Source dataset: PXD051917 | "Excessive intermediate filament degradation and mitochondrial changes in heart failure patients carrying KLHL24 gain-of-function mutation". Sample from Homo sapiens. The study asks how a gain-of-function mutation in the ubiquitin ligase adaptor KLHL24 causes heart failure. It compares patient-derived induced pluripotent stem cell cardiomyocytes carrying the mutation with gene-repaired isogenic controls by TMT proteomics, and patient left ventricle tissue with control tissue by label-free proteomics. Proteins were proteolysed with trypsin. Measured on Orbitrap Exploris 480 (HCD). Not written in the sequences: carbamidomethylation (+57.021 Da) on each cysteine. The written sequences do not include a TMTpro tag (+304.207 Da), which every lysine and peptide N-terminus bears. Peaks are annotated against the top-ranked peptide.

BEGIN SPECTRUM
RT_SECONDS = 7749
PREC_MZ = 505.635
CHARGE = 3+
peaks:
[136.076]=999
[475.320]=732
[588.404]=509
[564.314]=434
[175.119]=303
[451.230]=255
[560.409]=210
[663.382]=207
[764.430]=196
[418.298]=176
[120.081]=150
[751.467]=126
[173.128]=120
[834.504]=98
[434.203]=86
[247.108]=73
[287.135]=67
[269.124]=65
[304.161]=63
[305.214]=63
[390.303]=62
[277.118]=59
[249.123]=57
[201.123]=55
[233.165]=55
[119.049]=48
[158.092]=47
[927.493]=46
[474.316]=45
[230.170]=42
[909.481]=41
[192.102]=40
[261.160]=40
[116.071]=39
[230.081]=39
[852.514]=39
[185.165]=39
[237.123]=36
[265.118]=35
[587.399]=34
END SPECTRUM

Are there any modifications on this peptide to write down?
No modification to report.

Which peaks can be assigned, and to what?
175.119: y1 +R; 304.161: y2 +E; 451.230: y3 +F; 564.314: y4 +L; 663.382: y5 +V; 764.430: y6 +T; 927.493: y7 +Y; 418.298: b1 +L; 475.320: b2 +G; 588.404: b3 +I; 751.467: b4 +Y; 852.514: b5 +T; 158.092: y1-NH3; 287.135: y2-NH3; 434.203: y3-NH3; 909.481: y7-H2O; 834.504: b5-H2O; 390.303: a1; 560.409: a3; 173.128: internal TV-CO; 201.123: internal TV; 233.165: internal LF-CO; 237.123: internal YT-CO; 247.108: internal YT-H2O; 249.123: internal FE-CO; 261.160: internal LF; 265.118: internal YT; 277.118: internal FE; 120.081: imm. F; 136.076: imm. Y; 305.214: cleaved tag

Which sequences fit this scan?
1. LGIYTVLFER | confident

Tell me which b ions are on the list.
b1, b2, b3, b4 and b5.